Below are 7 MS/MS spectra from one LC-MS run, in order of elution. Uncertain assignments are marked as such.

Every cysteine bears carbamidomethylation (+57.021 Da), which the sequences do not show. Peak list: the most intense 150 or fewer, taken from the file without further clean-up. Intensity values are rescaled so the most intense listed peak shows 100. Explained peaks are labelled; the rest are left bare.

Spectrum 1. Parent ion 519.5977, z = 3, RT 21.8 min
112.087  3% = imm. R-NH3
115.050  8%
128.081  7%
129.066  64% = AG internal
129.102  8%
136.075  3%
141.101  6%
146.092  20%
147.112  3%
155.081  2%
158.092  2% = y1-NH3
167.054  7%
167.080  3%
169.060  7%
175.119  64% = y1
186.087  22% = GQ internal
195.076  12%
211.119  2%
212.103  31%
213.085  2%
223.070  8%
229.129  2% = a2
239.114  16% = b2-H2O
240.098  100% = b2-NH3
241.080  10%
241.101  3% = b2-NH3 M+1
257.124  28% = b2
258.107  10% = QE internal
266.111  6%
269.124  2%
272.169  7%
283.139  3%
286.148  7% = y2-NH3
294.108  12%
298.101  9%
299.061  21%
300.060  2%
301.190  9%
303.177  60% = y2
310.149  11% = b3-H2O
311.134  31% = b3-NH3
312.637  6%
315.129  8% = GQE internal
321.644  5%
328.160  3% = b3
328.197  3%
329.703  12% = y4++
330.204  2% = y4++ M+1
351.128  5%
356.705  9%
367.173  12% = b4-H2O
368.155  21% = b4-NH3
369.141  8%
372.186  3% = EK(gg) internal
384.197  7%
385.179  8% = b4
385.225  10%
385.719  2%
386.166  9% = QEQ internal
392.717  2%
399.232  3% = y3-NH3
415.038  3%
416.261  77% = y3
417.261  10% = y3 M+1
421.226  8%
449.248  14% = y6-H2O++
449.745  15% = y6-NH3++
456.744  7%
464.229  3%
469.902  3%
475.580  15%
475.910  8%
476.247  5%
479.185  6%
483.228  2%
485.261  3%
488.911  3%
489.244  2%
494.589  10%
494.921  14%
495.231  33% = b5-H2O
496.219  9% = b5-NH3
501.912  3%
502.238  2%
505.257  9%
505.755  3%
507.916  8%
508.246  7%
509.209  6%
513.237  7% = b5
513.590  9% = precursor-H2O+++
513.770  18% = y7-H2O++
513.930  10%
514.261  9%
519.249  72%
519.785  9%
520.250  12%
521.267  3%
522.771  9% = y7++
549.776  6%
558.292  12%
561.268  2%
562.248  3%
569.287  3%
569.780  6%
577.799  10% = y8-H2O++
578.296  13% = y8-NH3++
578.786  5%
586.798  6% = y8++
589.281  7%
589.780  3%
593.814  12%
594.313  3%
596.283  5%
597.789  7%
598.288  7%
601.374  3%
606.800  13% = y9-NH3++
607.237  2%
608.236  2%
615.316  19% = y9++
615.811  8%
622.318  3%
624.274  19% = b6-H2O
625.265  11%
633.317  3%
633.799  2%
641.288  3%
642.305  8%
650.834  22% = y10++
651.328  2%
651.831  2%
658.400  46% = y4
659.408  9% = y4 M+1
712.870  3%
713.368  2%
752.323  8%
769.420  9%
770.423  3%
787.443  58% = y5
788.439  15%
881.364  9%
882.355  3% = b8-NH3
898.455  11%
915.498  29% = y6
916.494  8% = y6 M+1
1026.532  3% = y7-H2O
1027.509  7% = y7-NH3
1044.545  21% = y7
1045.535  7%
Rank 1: QQAGQEQEK(gg)LQR (prob. 99%)
PTMs: a diglycine remnant of ubiquitin on K9
Monoisotopic mass: 1555.7703 Da
Protein: Outer kinetochore KNL1 complex subunit ZWINT (Zwint, Q9CQU5)
Location: 202-213
Organism: Mus musculus

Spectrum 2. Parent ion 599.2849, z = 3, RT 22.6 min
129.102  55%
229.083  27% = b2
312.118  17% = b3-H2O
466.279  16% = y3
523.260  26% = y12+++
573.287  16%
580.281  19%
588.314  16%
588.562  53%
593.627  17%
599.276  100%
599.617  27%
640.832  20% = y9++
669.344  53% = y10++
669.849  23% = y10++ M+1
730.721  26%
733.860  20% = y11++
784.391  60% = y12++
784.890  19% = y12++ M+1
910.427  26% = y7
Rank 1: (ac)-GETEGK(gg)KEEADYKR (prob. 65%) or (ac)-GETEGKK(gg)EEADYKR (prob. 25%)
Protein: Dynein axonemal light chain 4 (Dnal4, Q9DCM4)
Location: 2-15
Organism: Mus musculus

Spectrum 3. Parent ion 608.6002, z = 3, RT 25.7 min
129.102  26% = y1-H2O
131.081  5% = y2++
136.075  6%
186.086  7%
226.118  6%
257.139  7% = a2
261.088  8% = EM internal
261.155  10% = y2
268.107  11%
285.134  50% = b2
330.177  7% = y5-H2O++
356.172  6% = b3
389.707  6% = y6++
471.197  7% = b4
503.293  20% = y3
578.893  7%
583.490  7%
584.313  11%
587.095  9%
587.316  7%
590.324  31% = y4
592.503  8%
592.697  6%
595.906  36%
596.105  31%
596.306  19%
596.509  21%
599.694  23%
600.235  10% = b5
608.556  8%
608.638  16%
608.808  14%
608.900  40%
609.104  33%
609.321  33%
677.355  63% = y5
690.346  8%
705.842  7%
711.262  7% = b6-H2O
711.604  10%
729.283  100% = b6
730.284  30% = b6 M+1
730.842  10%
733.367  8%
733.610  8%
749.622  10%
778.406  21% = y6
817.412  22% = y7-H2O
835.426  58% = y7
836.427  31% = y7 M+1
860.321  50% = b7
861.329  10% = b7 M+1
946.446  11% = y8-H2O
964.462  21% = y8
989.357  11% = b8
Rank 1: FHADEEMEGTSSK(gg)NK (prob. 99%)
PTMs: a diglycine remnant of ubiquitin on K13
Monoisotopic mass: 1822.7792 Da
Protein: Phosphatidylinositol 3,4,5-trisphosphate-dependent Rac exchanger 1 protein (Prex1, Q69ZK0)
Location: 590-604
Organism: Mus musculus

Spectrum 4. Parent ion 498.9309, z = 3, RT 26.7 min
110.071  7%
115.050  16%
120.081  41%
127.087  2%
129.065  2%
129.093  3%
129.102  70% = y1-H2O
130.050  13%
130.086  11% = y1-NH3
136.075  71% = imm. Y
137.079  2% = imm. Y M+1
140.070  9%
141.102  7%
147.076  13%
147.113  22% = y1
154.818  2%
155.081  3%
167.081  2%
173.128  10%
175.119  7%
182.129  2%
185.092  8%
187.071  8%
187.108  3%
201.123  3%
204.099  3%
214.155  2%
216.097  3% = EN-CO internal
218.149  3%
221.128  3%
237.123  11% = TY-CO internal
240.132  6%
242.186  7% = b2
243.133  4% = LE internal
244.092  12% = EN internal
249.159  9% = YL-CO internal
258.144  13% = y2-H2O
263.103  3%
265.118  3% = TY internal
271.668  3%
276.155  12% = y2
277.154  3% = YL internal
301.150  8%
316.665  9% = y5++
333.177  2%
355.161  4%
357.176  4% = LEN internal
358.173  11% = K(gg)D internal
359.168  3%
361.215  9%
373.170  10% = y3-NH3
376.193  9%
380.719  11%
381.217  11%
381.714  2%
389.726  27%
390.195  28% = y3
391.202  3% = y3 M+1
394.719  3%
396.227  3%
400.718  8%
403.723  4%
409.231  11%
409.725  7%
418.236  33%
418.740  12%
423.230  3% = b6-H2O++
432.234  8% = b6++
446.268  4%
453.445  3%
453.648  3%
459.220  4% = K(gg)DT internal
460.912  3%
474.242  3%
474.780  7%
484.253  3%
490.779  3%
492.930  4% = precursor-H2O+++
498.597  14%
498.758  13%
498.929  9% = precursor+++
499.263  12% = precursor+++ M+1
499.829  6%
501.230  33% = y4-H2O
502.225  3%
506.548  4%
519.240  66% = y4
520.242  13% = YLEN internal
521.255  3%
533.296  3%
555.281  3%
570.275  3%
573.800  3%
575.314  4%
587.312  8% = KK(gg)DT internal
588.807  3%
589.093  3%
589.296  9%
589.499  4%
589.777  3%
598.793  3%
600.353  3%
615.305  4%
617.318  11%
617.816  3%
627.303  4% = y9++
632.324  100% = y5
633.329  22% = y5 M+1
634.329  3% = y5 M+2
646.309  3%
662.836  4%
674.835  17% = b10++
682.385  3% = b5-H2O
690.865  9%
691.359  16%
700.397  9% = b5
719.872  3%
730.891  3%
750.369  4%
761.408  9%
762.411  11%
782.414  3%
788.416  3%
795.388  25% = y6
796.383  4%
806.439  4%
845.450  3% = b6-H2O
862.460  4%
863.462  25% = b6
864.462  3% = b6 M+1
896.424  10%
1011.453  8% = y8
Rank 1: LKK(gg)DTYLENEK (prob. 95%)
PTMs: a diglycine remnant of ubiquitin on K3
Monoisotopic mass: 1493.7726 Da
Protein: Dolichyl-diphosphooligosaccharide--protein glycosyltransferase subunit 1 (Rpn1, Q91YQ5)
Location: 578-588
Organism: Mus musculus

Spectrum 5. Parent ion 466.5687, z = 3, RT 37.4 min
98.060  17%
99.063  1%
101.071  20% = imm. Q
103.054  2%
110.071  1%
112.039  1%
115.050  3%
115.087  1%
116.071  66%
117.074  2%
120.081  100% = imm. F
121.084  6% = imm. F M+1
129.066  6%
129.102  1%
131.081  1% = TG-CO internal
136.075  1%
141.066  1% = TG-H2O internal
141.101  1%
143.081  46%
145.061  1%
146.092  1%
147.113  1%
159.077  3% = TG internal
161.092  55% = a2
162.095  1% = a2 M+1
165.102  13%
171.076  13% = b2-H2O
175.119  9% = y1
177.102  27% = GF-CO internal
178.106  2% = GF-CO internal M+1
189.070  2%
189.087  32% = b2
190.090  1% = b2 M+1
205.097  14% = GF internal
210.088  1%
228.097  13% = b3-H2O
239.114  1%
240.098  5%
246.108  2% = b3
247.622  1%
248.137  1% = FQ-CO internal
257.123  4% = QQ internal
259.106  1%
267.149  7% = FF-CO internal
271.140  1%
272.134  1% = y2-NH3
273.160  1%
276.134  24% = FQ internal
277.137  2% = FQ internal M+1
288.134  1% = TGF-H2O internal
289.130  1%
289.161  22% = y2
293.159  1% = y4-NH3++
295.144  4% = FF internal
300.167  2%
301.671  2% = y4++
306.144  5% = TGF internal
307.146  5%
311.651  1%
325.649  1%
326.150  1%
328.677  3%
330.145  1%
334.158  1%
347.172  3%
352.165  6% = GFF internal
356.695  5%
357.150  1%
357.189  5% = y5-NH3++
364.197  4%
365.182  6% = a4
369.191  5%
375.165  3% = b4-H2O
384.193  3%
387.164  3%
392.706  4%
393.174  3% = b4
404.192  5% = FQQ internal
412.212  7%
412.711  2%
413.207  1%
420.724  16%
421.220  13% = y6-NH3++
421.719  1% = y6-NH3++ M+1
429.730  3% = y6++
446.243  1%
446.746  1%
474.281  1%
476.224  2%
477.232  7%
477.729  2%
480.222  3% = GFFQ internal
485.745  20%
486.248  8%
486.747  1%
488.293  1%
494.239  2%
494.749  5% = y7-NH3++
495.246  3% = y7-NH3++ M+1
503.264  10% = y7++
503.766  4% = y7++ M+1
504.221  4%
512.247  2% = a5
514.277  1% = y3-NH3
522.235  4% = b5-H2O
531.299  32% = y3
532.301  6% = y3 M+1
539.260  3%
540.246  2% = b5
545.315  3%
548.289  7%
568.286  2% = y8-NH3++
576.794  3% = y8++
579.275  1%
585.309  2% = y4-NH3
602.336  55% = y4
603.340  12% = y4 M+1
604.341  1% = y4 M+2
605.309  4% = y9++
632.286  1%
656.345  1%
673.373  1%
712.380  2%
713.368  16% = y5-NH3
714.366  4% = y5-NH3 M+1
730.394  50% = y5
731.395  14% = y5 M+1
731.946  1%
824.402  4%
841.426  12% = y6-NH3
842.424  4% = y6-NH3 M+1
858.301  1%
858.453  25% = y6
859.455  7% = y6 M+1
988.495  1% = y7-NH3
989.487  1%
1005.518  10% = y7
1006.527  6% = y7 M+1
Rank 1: STGFFQQAK(gg)NR (prob. 99%)
PTMs: a diglycine remnant of ubiquitin on K9
Monoisotopic mass: 1396.6848 Da
Protein: E3 ubiquitin-protein ligase RNF213 (Rnf213, E9Q555)
Location: 475-485
Organism: Mus musculus

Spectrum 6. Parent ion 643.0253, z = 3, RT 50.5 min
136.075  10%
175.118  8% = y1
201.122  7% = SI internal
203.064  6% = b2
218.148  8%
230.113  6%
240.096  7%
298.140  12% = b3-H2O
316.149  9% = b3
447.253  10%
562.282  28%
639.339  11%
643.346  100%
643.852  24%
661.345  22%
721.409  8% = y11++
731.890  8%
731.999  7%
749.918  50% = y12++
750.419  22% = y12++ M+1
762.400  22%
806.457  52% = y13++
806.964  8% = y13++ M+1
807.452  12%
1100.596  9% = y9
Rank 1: DSIIGK(gg)VAIQKEDLQR (prob. 90%)
PTMs: a diglycine remnant of ubiquitin on K6
Monoisotopic mass: 1926.0534 Da
Protein: Ras GTPase-activating protein 3 (Rasa3, Q60790)
Location: 89-104
Organism: Mus musculus

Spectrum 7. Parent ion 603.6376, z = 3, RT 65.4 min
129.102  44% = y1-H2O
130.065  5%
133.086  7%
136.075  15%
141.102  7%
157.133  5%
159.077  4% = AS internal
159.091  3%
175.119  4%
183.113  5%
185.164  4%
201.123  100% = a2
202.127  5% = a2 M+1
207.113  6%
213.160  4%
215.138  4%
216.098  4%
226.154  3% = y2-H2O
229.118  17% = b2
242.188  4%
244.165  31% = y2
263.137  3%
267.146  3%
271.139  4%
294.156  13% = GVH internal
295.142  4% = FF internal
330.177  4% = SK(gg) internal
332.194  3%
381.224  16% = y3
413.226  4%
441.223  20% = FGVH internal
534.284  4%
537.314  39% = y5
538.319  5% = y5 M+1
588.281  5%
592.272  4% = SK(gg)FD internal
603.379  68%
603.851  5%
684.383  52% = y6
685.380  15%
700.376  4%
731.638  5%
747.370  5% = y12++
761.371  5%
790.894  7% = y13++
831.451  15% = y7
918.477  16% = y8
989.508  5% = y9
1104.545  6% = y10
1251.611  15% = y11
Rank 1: DLSK(gg)FDASFFGVHPK (prob. 99%)
PTMs: a diglycine remnant of ubiquitin on K4
Monoisotopic mass: 1807.8893 Da
Protein: Fatty acid synthase (Fasn, P19096)
Location: 56-70
Organism: Mus musculus

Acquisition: Species sampled: Mus musculus. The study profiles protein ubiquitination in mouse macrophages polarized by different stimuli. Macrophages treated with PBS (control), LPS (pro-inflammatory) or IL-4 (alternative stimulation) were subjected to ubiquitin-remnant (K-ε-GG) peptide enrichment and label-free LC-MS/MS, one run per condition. The sample: material: macrophages; treatment: vehicle (PBS); extract: K-ε-GG ubiquitin remnant peptide enrichment. enzyme=trypsin. Precursors were fragmented using HCD; instrument: Q Exactive.